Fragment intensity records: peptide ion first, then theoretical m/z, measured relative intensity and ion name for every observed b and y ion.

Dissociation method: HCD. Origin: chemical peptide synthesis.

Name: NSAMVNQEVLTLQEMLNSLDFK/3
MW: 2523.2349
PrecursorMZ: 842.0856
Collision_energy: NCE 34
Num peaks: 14
147.113 100 y1
202.082 65 b2
205.108 32 y3(2+)
273.119 57 b3
294.181 43 y2
404.160 32 b4
409.208 28 y3
609.324 36 y5
723.367 60 y6
836.451 64 y7
874.372 45 b8
967.492 40 y8
973.441 30 b9
1096.534 49 y9

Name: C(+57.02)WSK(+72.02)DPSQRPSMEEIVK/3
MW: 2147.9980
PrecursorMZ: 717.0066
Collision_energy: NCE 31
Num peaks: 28
147.113 31 y1
246.181 17 y2
347.117 1 b2
359.265 10 y3
418.215 1 y7(2+)
434.149 1 b3
466.742 1 y8(2+)
488.308 6 y4
544.792 1 y9(2+)
608.821 3 y10(2+)
634.265 1 b4
652.337 2 y11(2+)
700.864 100 y12(2+)
748.391 5 y6
758.377 11 y13(2+)
766.835 1 b12(2+)
831.356 3 b13(2+)
835.423 1 y7
858.435 14 y14(2+)
901.951 70 y15(2+)
932.476 6 y8
933.377 1 b7
994.991 7 y16(2+)
1088.577 1 y9
1216.635 1 y10
1303.667 1 y11
1400.720 4 y12
1802.895 1 y15

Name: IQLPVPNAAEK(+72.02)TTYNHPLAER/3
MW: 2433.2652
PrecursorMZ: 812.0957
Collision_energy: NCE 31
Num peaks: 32
175.119 44 y1
188.103 1 y3(2+)
242.150 100 b2
304.162 4 y2
355.234 20 b3
375.199 16 y3
452.287 3 b4
488.283 6 y4
550.778 4 y9(2+)
551.355 2 b5
585.336 34 y5
617.346 1 b11(2+)
701.360 4 y11(2+)
718.393 2 b13(2+)
722.394 9 y6
765.881 2 y12(2+)
801.400 25 y13(2+)
836.437 2 y7
836.918 4 y14(2+)
904.525 1 b9
942.466 77 y16(2+)
992.000 3 y17(2+)
999.501 8 y8
1030.544 2 b18(2+)
1040.526 10 y18(2+)
1097.069 8 y19(2+)
1100.548 6 y9
1201.596 7 y10
1401.712 7 y11
1530.755 1 y12
1601.792 1 y13
1982.993 2 y17

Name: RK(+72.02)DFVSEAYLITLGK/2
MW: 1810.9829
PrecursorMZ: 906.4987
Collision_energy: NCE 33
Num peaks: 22
147.113 42 y1
204.134 68 y2
317.218 45 y3
357.224 8 b2
418.266 41 y4
467.735 21 b7(2+)
472.251 26 b3
503.254 56 b8(2+)
531.350 21 y5
584.785 38 b9(2+)
619.320 8 b4
641.327 22 b10(2+)
718.388 18 b5
748.393 14 b12(2+)
934.463 24 b7
1005.500 91 b8
1168.563 100 b9
1281.647 61 b10
1394.731 32 b11
1495.779 10 b12
1608.863 15 b13
1665.885 12 b14

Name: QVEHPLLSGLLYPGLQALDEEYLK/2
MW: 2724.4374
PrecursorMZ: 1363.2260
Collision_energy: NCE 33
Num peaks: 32
147.113 20 y1
228.134 12 b2
260.197 23 y2
357.177 23 b3
423.260 28 y3
494.236 36 b4
552.303 15 y4
591.289 7 b5
675.874 3 b12(2+)
681.345 28 y5
688.359 8 y12(2+)
704.373 19 b6
796.372 25 y6
817.457 18 b7
904.489 9 b8
909.001 3 b17(2+)
909.456 20 y7
961.510 12 b9
980.494 23 y8
1074.594 26 b10
1108.552 10 y9
1187.678 34 b11
1221.636 4 y10
1278.658 8 y11
1350.742 43 b12
1375.710 100 y12
1504.816 2 b14
1538.774 22 y13
1617.900 2 b15
1651.858 7 y14
1821.963 6 y16
1908.995 6 y17

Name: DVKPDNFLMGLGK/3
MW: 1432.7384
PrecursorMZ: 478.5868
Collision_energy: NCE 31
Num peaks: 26
147.113 15 y1
159.113 1 y3(2+)
187.624 1 y4(2+)
204.134 55 y2
215.103 9 b2
253.144 10 y5(2+)
309.686 1 y6(2+)
317.218 17 y3
335.164 3 b6(2+)
343.198 3 b3
374.240 59 y4
383.220 2 y7(2+)
408.698 1 b7(2+)
505.280 100 y5
546.281 1 y10(2+)
555.277 6 b5
610.329 10 y11(2+)
618.364 43 y6
669.320 42 b6
765.433 3 y7
816.389 30 b7
879.476 2 y8
929.473 3 b8
994.503 1 y9
1091.555 2 y10
1117.535 1 b10

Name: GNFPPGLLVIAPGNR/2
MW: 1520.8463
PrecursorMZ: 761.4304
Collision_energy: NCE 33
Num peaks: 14
172.072 14 b2
175.119 20 y1
319.140 9 b3
443.236 24 y4
514.273 20 y5
553.838 7 y11(2+)
602.364 100 y12(2+)
627.357 20 y6
726.426 14 y7
839.510 21 y8
952.594 6 y9
1009.615 9 y10
1106.668 54 y11
1203.721 24 y12